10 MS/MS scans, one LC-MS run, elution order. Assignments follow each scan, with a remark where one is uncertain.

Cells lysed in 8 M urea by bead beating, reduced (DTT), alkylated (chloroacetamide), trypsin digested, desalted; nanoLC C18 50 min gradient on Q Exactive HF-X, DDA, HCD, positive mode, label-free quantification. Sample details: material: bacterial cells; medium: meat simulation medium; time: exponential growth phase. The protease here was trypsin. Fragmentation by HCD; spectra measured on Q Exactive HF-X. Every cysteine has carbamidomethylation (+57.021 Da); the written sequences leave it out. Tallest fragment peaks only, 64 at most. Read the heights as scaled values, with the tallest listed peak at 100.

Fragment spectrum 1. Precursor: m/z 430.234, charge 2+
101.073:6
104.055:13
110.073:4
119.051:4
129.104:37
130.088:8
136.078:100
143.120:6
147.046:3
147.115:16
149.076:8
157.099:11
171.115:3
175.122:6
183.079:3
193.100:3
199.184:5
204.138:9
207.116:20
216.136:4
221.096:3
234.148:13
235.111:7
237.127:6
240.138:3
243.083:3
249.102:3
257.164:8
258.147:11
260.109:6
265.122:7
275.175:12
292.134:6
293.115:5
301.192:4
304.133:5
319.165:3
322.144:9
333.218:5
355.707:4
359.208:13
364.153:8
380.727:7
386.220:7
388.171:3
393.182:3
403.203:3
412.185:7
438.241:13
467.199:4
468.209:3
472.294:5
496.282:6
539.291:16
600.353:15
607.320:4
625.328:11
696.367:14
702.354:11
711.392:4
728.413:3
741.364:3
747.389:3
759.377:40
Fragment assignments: y1 +R (175.12), y3 +PS (359.21), y4 +I (472.29), y5 +Q (600.35), y6 +Q (728.41), b2 +MQ (260.11), b3 +Q (388.17), y6-NH3 (711.39), y6-H2O 2+ (355.71), b2-NH3 (243.08), imm(Q) (101.07), imm(M) (104.06)
Peptide: MQQIPSR [90%]
Chemical formula: C35H62N12O11S
Residues whose order the peaks leave open: P5-S6
Looks chimeric with: VGYTYQK, 2+, precursor 429.73. Ions: y1 (147.12), b2 (157.10), y2 (275.18), y3 (438.24), y4 (539.29), y5 (702.35), y6 (759.38)

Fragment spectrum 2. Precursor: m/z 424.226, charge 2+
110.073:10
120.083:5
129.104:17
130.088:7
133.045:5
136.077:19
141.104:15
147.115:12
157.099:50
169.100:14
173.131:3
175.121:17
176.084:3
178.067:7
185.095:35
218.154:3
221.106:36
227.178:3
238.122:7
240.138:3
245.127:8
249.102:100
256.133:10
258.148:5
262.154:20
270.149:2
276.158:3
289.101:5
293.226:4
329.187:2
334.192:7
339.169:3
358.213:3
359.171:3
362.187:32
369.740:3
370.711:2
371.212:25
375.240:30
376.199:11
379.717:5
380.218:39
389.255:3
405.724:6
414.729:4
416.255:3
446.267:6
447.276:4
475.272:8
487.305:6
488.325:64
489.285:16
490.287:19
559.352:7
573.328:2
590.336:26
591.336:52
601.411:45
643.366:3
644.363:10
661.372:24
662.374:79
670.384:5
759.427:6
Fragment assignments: y1 +K (147.12), y2 +E (276.16), y4 +GL (446.27), y5 +L (559.35), b2 +CQ (289.10), y1-H2O (129.10), y1-NH3 (130.09), y2-H2O (258.15), y6-NH3 (670.38), a1 (133.05)
Peptide: CQLGLEK [90%]
Chemical formula: C35H62N10O12S
Residues whose order the peaks leave open: C1-Q2, G4-L5

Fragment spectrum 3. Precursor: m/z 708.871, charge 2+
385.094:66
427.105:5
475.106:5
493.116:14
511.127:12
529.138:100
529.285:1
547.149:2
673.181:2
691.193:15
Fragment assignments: no assignments
Peptide: DKGVEM[+15.9949]IVGPEAR [60%]

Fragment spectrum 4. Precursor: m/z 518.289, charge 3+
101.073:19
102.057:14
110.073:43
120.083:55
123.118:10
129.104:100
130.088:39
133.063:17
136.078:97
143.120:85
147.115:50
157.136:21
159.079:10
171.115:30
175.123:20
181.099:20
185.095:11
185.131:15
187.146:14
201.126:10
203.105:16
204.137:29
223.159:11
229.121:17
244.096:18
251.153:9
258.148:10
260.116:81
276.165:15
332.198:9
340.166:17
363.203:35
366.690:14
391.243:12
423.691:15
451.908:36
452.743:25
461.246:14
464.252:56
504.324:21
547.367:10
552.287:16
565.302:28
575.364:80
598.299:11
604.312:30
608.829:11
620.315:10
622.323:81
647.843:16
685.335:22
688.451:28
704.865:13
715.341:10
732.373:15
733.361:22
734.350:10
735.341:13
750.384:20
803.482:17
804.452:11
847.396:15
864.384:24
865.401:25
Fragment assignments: y1 +R (175.12), y3 +ST (363.20), y4 +T (464.25), y5 +T (565.30), y6 +G (622.32), y7 +Q (750.38), y8 +D (865.40), b3 +KYV (391.24), b4 +L (504.32), b5 +A (575.36), b6 +I (688.45), b7 +D (803.48), y6-H2O (604.31), y7-H2O (732.37), y7-NH3 (733.36), y7-H2O 2+ (366.69), y8-H2O (847.40), a5 (547.37), imm(Q) (101.07), imm(Y) (136.08)
Peptide: KYVLAIDQGTTSTR [99%]
Chemical formula: C67H113N19O23
Residues whose order the peaks leave open: K1-V3, S12-T13

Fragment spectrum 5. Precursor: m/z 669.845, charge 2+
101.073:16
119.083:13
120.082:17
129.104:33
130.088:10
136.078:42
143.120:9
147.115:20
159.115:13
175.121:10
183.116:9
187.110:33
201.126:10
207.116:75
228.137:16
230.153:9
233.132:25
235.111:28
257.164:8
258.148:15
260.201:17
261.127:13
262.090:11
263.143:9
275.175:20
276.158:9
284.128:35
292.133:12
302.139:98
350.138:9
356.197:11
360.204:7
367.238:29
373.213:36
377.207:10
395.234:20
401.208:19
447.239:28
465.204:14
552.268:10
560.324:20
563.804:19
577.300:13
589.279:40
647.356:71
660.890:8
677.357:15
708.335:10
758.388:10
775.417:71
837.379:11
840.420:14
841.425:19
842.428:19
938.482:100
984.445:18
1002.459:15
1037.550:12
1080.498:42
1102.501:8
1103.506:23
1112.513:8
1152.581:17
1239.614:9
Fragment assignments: y1 +R (175.12), y3 +NA (360.20), y4 +S (447.24), y5 +I (560.32), y6 +S (647.36), y7 +Q (775.42), y8 +Y (938.48), y9 +V (1037.55), y10 +D (1152.58), y11 +S (1239.61), b2 +VS (187.11), b3 +D (302.14), b4 +V (401.21), y7-NH3 (758.39), b3-H2O (284.13), a2 (159.12), a4 (373.21), internal SI-H2O (183.12), internal SI (201.13), internal VY (263.14), internal YQ (292.13), internal SDVY (465.20), imm(Q) (101.07), imm(Y) (136.08)
Peptide: VSDVYQSISNAR [99%]
Chemical formula: C56H91N17O21
Residues whose order the peaks leave open: N10-A11

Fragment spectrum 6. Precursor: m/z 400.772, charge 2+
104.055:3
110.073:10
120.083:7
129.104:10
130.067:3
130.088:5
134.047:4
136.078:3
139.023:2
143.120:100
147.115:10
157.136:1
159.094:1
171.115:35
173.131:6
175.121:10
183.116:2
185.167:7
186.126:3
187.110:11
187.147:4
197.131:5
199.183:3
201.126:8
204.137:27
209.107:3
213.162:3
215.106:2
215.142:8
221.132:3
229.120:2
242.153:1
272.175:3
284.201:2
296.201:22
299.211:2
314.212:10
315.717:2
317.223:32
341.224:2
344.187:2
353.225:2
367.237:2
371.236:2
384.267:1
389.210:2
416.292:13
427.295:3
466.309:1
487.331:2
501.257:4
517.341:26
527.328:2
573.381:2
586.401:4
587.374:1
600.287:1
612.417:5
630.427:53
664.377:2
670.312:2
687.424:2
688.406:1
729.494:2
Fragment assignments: y1 +K (147.12), y2 +G (204.14), y3 +I (317.22), y4 +V (416.29), y5 +T (517.34), y6 +L (630.43), y6 2+ (315.72), y7 +V (729.49), b2 +AV (171.12), b3 +L (284.20), y1-H2O (129.10), y1-NH3 (130.09), y2-H2O (186.13), y2-NH3 (187.11), y3-H2O (299.21), y6-H2O (612.42), b4-H2O (367.24), b5-H2O (466.31), a2 (143.12), internal TV-CO (173.13), internal TV-H2O (183.12), internal VL-CO (185.17), internal LT-CO (187.15), internal LT-H2O (197.13), internal TV (201.13), internal VL (213.16), internal LT (215.14), internal VLT-H2O (296.20), internal VLT (314.21), internal TVIG (371.24), internal LTVI (427.30)
Peptide: AVLTVIGK [99%]
Chemical formula: C37H69N9O10
Residues whose order the peaks leave open: none

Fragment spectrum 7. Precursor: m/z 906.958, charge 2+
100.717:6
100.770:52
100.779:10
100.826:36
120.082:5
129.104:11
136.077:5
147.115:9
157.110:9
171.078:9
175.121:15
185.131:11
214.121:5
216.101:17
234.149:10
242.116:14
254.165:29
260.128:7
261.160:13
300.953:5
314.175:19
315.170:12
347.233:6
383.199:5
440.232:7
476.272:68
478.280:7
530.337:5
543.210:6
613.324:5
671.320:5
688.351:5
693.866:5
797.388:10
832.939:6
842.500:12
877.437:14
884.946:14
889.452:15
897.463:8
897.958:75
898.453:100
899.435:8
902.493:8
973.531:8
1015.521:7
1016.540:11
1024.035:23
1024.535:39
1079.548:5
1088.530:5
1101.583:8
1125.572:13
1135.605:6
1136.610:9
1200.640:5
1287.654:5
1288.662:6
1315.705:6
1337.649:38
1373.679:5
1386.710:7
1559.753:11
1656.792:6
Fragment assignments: y1 +R (175.12), y4 +IMG (476.27), y6 +PD (688.35), y8 +LT (902.49), y9 +N (1016.54), y12 +EVE (1373.68), y14 +GE (1559.75), y15 +P (1656.79), b2 +RP (254.17), b4 +GE (440.23), b7 +EVE (797.39), b9 +NL (1024.54), b10 +T (1125.57), b12 +PD (1337.65), y1-H2O (157.11), y6-NH3 (671.32), parent-H2O 2+ (897.96), parent-NH3 2+ (898.45)
Peptide: RPGEEVENLTPDIMGR [99%]
Chemical formula: C75H125N23O27S
Residues whose order the peaks leave open: G3-E4, E5-E7, P11-D12, I13-G15

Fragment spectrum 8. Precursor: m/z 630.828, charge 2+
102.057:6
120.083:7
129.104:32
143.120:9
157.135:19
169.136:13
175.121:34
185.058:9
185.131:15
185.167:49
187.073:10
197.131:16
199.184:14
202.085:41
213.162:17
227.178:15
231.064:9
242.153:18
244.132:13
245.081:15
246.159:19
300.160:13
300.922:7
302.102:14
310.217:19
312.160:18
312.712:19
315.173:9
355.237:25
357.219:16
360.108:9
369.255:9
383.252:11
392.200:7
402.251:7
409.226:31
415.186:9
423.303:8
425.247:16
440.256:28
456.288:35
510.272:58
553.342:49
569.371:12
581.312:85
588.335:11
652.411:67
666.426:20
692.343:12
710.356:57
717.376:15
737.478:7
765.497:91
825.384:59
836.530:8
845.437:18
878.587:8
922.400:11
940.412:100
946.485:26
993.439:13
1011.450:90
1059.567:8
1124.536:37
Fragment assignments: y1 +R (175.12), y3 +LN (402.25), y4 +W (588.34), y5 +E (717.38), y6 +Q (845.44), y7 +T (946.49), y8 +L (1059.57), b2 +SN (202.09), b3 +L (315.17), b2-NH3 (185.06), imm(E) (102.06)
Peptide: SNLTQEWLNR [90%]
Chemical formula: C54H85N17O18
Residues whose order the peaks leave open: S1-N2, L8-N9

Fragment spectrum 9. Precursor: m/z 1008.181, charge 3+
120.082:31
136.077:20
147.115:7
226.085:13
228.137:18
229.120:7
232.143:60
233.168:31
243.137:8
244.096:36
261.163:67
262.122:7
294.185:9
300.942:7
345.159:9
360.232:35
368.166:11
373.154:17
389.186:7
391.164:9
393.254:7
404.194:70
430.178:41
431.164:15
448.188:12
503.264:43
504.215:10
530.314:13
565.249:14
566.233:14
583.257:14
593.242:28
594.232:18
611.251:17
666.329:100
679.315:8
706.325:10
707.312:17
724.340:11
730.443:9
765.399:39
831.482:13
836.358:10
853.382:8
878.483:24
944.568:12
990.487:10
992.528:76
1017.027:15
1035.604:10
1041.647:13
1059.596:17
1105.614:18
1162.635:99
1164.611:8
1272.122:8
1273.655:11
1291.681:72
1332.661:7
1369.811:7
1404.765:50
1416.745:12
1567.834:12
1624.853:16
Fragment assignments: y1 +K (147.12), y2 +F (294.19), y3 +V (393.25), y4 +H (530.31), y7 +TSL (831.48), y8 +L (944.57), y9 +D (1059.60), y12 +DEL (1416.75), y17 2+ (1017.03), b2 +IF (261.16), b3 +V (360.23), b8 (990.49), a2 (233.17), internal PYQ (389.19), internal PYQD (504.22), imm(F) (120.08), imm(Y) (136.08)
Peptide: IFVVEQNCPYQDIDELDLTSLHVFK [90%]
Chemical formula: C137H208N32O43S
Residues whose order the peaks leave open: I1-F2, V4-C8, P9-I13, D14-L16, T19-L21
Looks chimeric with: ENFGYLEGINLVYVGDGR, 2+, precursor 1008.01. Ions: y2 (232.14), b2 (244.10), b3 (391.16), y4 (404.19), b4 (448.19), y5 (503.26), b5 (611.25), y6 (666.33), b6 (724.34), y7 (765.40), b7 (853.38), y8 (878.48), y9 (992.53), y10 (1105.61), y11 (1162.64), y12 (1291.68), y13 (1404.77), y14 (1567.83), y15 (1624.85)

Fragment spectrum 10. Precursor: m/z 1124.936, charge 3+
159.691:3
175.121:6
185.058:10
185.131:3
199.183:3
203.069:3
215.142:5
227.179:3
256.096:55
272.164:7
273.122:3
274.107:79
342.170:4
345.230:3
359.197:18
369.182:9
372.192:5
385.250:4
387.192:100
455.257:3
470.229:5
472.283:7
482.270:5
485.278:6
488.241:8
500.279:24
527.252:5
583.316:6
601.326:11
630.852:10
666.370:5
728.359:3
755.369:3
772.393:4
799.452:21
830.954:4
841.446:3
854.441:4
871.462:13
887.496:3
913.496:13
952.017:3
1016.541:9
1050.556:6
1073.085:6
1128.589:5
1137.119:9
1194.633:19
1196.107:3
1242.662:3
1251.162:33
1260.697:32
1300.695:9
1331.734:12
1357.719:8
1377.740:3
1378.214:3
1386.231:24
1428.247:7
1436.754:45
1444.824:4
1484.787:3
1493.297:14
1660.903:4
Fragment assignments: y1 +R (175.12), y3 +GI (345.23), y8 (799.45), y9 +N (913.50), y10 +H (1050.56), y12 +PL (1260.70), y12 2+ (630.85), y13 +A (1331.73), y13 2+ (666.37), y14 +L (1444.82), y16 +SE (1660.90), y16 2+ (830.95), y17 2+ +L (887.50), y18 2+ +E (952.02), y19 2+ +E (1016.54), y20 2+ +I (1073.09), y21 2+ +Q (1137.12), y22 2+ +D (1194.63), y23 2+ +L (1251.16), y24 2+ +V (1300.70), y25 2+ +N (1357.72), y26 2+ +G (1386.23), y27 2+ +T (1436.75), y28 2+ +I (1493.30), b2 +DS (203.07), b3 +A (274.11), b4 +L (387.19), b5 +I (500.28), b6 +T (601.33), b8 +GN (772.39), b9 +V (871.46), b27 2+ (1428.25), y21-NH3 2+ (1128.59), y28-NH3 2+ (1484.79), b2-H2O (185.06), b3-H2O (256.10), b4-H2O (369.18), b5-H2O (482.27), b6-H2O (583.32), b8-NH3 (755.37), b9-NH3 (854.44), a4 (359.20), a5 (472.28), internal AL (185.13), internal LI-CO (199.18), internal IT (215.14), internal LI (227.18), internal SAL (272.16), internal TGN (273.12), internal TGNV (372.19), internal SALI (385.25)
Peptide: DSALITGNVLDQIEELSELAPLHNPANATGIR at M+1 [90%]
Chemical formula: C145H239N41O51
Residues whose order the peaks leave open: D1-S2, S17-E18, P21-L22, P25-N27, A28-T29, G30-I31